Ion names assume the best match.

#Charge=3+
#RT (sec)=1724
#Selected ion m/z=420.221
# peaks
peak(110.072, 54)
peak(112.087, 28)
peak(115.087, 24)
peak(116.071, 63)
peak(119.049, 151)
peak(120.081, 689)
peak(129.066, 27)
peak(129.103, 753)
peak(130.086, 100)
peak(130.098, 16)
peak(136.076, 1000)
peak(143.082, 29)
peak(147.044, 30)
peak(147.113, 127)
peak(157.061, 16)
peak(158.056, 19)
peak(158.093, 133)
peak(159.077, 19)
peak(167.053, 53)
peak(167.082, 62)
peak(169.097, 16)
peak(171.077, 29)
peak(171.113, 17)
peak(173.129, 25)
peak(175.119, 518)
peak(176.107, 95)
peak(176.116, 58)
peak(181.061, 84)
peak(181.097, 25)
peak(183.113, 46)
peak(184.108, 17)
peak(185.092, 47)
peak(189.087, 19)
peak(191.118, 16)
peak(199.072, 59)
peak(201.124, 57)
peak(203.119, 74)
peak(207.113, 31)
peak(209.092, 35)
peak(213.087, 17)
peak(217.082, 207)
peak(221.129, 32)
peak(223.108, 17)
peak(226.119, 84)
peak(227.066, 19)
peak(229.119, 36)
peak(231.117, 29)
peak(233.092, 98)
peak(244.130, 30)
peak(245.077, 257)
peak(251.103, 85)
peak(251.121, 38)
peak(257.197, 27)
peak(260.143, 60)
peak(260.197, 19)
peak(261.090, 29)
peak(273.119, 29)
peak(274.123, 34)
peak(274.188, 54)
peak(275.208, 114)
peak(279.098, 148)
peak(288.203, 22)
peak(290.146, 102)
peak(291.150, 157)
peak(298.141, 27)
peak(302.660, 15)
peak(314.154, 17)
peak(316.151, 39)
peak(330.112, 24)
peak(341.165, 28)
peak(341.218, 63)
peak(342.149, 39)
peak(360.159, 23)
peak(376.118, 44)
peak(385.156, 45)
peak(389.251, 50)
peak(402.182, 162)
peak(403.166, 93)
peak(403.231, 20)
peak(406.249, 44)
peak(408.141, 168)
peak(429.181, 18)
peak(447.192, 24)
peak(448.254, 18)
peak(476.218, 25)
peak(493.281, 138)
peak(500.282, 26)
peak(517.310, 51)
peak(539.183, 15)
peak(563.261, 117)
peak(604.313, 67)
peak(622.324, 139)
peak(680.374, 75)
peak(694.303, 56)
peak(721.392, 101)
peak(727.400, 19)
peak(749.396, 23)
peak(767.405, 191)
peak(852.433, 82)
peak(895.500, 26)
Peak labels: {"R-NH3 immonium": 112.087, "F immonium": 120.081, "Y immonium": 136.076, "y1-NH3+": 158.093, "y1+": 175.119, "a2+": 221.129, "y2+": 288.203, "b5++": 290.146, "y3+": 389.251, "y7++": 448.254, "y4-NH3+": 500.282, "y4+": 517.310, "y5+": 680.374, "y6-H2O+": 749.396, "y6+": 767.405, "y7+": 895.500}
Best candidate: FTDKSYQTLR
Assignment confidence: 99%
Could also be: none
Molecular formula: C56H87N15O18
Theoretical neutral mass: 1257.6354 Da
Bonds covered: 7 of 9
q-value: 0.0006
Organism: Mus musculus
Stretches of unproven order: F1-D3
Further peaks fit a co-eluting peptide: YDEMVESMKK/3 at m/z 420.53, with y1+ 147.113, y2+ 275.208, b2+ 279.098, y3+ 406.249, b3+ 408.141, y4+ 493.281, b4+ 539.183, y5+ 622.324, y6+ 721.392, y7+ 852.433

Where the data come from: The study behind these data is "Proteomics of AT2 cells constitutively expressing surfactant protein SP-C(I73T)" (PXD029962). Species of origin: Mus musculus. Sample details: strain: C57BL/6J; material: isolated lung alveolar type 2 cells; genotype: wild type (WT/CreERT). Digestion of the proteins employed trypsin. Precursors were fragmented using HCD; instrument: Q Exactive HF.